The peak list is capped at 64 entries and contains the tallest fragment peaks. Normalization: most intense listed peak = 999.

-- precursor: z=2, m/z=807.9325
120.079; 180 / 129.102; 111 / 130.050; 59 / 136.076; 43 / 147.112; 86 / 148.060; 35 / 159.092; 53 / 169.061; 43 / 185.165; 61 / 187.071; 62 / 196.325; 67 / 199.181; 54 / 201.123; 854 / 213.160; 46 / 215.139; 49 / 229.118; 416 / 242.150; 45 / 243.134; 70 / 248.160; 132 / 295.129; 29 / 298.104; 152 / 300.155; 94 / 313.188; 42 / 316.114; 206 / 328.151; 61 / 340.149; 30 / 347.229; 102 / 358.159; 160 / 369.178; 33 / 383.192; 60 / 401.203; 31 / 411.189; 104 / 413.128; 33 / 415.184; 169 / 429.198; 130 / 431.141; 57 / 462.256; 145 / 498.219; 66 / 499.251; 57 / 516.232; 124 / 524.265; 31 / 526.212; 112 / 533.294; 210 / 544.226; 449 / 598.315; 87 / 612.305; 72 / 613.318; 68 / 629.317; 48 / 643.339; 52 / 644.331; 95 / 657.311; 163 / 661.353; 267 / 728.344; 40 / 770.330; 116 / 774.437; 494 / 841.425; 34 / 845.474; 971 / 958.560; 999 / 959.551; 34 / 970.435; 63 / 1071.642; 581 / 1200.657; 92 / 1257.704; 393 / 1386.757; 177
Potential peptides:
1. DIEGEIIALQADVTK: firm
Formula: C70H119N17O26
Monoisotopic mass: 1613.8512 Da
Mass error: -0.5 ppm
Explained intensity: 83%
From protein: Uncharacterized protein (SMACR_06851, A0A8S8ZPC3)
Residues: 135-149
Protein's organism: Sordaria macrospora
Precursor neutral mass: 1613.850 Da
Order taken from the database: D1-I2
Interpreted peaks:
120.079; 180 = n/a / 129.102; 111 = y1-H2O / 130.050; 59 = n/a / 136.076; 43 = n/a / 147.112; 86 = y1 / 148.060; 35 = n/a / 159.092; 53 = n/a / 169.061; 43 = int(EG-H2O) / 185.165; 61 = n/a / 187.071; 62 = int(EG) / 196.325; 67 = n/a / 199.181; 54 = n/a / 201.123; 854 = a2 / 213.160; 46 = n/a / 215.139; 49 = int(IE-CO) / 229.118; 416 = b2 / 242.150; 45 = int(LQ) / 243.134; 70 = int(IE) / 248.160; 132 = y2 / 295.129; 29 = n/a / 298.104; 152 = int(EGE-H2O) / 300.155; 94 = int(IEG) / 313.188; 42 = int(ALQ) / 316.114; 206 = int(EGE) / 328.151; 61 = n/a / 340.149; 30 = b3-H2O / 347.229; 102 = y3 / 358.159; 160 = b3 / 369.178; 33 = n/a / 383.192; 60 = n/a / 401.203; 31 = n/a / 411.189; 104 = n/a / 413.128; 33 = n/a / 415.184; 169 = b4 / 429.198; 130 = int(IEGE) / 431.141; 57 = n/a / 462.256; 145 = y4 / 498.219; 66 = n/a / 499.251; 57 = n/a / 516.232; 124 = a5 / 524.265; 31 = n/a / 526.212; 112 = b5-H2O / 533.294; 210 = y5 / 544.226; 449 = b5 / 598.315; 87 = n/a / 612.305; 72 = n/a / 613.318; 68 = n/a / 629.317; 48 = a6 / 643.339; 52 = y6-H2O / 644.331; 95 = y6-NH3 / 657.311; 163 = b6 / 661.353; 267 = y6 / 728.344; 40 = n/a / 770.330; 116 = n/a / 774.437; 494 = y7 / 841.425; 34 = b8 / 845.474; 971 = y8 / 958.560; 999 = y9 / 959.551; 34 = n/a / 970.435; 63 = n/a / 1071.642; 581 = y10 / 1200.657; 92 = n/a / 1257.704; 393 = y12 / 1386.757; 177 = y13

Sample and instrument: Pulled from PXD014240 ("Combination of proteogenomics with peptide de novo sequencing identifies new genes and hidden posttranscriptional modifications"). Species sampled: Sordaria macrospora. Sample details: strain: R19027 (wild type); genotype: wild type; genome: PRJNA391581; material: mycelium; time: 7 days; medium: BMM liquid medium; method: trypsin digestion, pH 8. Digestion was done with trypsin.